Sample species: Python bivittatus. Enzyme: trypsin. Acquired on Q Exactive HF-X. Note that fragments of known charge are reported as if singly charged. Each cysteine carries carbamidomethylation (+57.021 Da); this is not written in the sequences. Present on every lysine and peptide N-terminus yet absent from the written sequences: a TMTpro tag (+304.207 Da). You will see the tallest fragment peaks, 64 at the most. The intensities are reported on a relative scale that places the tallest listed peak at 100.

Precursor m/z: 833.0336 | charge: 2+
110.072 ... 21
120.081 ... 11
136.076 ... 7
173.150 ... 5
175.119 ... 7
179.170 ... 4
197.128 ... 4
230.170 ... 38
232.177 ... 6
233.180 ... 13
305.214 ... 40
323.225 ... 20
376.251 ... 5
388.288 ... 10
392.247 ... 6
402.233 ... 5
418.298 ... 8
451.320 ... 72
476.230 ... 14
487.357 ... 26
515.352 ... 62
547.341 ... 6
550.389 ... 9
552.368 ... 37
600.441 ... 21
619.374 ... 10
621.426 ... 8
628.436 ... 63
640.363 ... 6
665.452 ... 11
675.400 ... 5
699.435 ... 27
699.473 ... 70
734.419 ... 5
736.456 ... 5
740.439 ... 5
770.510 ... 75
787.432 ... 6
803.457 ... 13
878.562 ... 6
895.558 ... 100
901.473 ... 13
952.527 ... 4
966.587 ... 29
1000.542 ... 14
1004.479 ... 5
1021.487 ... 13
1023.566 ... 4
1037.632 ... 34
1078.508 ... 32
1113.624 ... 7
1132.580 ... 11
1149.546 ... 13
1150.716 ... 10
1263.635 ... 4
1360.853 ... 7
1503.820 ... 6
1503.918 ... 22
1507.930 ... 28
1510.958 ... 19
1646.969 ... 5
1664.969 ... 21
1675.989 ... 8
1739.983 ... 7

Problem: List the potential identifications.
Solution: PLIAAPVFTK
Confidence in the match: confident
Runners-up: none found

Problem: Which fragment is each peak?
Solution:
- y5, 895.558
- b5, 770.510
- y1, 451.320
- b4, 699.473
- b3, 628.436
- b2, 515.352
- tag ion, 305.214
- y2, 552.368
- y7, 1037.632
- y6, 966.587
- y3, 699.435
- a2, 487.357
- a3, 600.441
- Imm-F, 120.081
- y8, 1150.716
- internal PV, 197.128

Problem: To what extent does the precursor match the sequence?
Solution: Taking 833.0334 as the calculated m/z, the error equals +0.3 ppm.

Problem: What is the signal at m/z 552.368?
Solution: m/z 552.368, ion y2, the last 2 residues (TK), charge 1+.

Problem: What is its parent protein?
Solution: Myopalladin (MYPN, A0A9F5MU78), residues 435 to 444.